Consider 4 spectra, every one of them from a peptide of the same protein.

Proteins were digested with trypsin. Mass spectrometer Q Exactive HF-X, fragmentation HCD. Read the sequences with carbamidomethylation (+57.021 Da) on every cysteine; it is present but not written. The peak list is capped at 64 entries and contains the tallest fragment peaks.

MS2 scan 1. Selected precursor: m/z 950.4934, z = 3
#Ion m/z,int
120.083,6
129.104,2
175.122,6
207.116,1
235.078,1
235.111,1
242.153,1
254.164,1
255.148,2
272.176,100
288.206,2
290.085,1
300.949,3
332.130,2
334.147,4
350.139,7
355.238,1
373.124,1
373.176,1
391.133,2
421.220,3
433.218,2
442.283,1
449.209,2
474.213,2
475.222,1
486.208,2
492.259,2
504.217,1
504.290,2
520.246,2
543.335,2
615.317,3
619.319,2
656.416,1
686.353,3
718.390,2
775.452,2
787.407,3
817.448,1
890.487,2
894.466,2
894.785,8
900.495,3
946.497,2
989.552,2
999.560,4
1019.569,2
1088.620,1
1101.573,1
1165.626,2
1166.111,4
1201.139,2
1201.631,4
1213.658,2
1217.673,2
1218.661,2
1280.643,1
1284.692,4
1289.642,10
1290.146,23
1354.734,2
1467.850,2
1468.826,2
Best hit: FSDVAGADEEKQELIEVVDFLKDPR (0.99)
Identified fragments: imm F = 120.083, y1 = 175.122, a2 = 207.116, b2 = 235.111, y2-H2O = 254.164, y2-NH3 = 255.148, y2 = 272.176, b3-H2O = 332.130, b3 = 350.139, SDVA internal = 373.176, b4 = 449.209, DFLK internal = 504.290, b5 = 520.246, y6 = 775.452, y7 = 890.487, y8 = 989.552, y9 = 1088.620, y18++ = 1101.573, y20++ = 1165.626, y21++ = 1201.139, y21++ isotope = 1201.631, y10 = 1217.673, b23-H2O++ = 1280.643, b23++ = 1289.642, b23++ isotope = 1290.146
Likely co-fragmented peptide: CETLLADVVLTAPDDLR [z=2] - y2 = 288.206, b2 = 290.085, b3 = 391.133, b4 = 504.217, y5 = 615.317, y6 = 686.353, y7 = 787.407, y8 = 900.495, y9 = 999.560, y11 = 1213.658, y12 = 1284.692

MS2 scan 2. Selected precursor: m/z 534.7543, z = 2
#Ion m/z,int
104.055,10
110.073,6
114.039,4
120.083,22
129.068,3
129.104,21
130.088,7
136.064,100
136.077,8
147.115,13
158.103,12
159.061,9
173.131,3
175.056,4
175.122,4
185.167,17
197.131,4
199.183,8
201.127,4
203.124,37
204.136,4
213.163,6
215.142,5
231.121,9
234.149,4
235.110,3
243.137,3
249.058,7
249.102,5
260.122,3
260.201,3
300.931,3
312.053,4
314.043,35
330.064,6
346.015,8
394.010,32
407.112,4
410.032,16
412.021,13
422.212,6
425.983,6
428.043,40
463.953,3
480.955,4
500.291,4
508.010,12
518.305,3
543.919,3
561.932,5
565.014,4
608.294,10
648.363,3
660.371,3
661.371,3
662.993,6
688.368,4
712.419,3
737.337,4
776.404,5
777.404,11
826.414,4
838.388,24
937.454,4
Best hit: MVTEWGMSK (0.99)
Identified fragments: imm M = 104.055, y1-H2O = 129.104, y1-NH3 = 130.088, y1 = 147.115, a2 = 203.124, b2 = 231.121, y2 = 234.149, y4 = 422.212, y5 = 608.294, y6 = 737.337, y7 = 838.388, y8 = 937.454

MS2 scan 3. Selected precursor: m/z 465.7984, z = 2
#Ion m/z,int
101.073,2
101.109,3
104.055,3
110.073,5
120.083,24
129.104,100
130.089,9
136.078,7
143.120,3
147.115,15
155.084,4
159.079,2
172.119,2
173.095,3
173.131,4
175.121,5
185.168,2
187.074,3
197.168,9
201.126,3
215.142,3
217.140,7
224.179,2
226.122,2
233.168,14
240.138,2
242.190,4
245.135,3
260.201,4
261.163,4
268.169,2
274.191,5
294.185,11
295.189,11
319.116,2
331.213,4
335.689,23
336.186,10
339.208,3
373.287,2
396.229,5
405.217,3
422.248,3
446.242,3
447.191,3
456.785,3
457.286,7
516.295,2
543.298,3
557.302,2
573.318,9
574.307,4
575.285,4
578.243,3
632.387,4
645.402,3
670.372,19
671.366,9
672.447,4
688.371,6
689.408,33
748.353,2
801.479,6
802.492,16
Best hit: KIGPLQFK (0.99)
Identified fragments: imm Q = 101.073, a1 = 101.109, imm F = 120.083, y1-H2O = 129.104, y1-NH3 = 130.089, y1 = 147.115, b2-H2O = 224.179, b2 = 242.190, y4++ = 268.169, y2 = 294.185, PLQ internal = 339.208, GPLQ internal = 396.229, y3-NH3 = 405.217, y3 = 422.248, precursor-NH3++ = 457.286, y5 = 632.387, y6 = 689.408, y7 = 802.492

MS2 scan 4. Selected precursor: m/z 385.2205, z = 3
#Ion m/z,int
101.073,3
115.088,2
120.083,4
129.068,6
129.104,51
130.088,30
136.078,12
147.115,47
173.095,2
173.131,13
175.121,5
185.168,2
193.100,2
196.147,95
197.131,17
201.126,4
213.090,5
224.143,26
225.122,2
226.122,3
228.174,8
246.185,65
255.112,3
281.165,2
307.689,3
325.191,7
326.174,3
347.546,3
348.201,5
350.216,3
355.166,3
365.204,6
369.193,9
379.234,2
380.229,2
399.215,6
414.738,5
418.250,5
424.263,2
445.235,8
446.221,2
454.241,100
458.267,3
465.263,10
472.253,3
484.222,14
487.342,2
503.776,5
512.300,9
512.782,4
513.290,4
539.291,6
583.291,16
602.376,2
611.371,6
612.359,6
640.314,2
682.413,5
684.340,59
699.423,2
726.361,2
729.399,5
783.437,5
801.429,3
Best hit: (pyro)-QITVDRPDVK (0.90)
Identified fragments: imm Q = 101.073, y1-H2O = 129.104, y1-NH3 = 130.088, y1 = 147.115, a2 = 197.131, y2-H2O = 228.174, y2 = 246.185, y5++ = 307.689, b3 = 326.174, y6++ = 365.204, DRP internal = 369.193, y7++ = 414.738, b8-NH3++ = 446.221, y4 = 458.267, y8++ = 465.263, DRPD internal = 484.222, y9-NH3++ = 513.290, y6 = 729.399

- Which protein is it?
  ATP-dependent zinc metalloprotease FtsH (ftsH, A0A1D2KGM4, Brochothrix thermosphacta).

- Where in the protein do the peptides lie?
  FSDVAGADEEKQELIEVVDFLKDPR (171-195), QITVDRPDVK (336-345), MVTEWGMSK (521-529), KIGPLQFK (530-537).

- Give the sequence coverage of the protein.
  Residues covered: 52; residues in the protein: 676; coverage: 8%.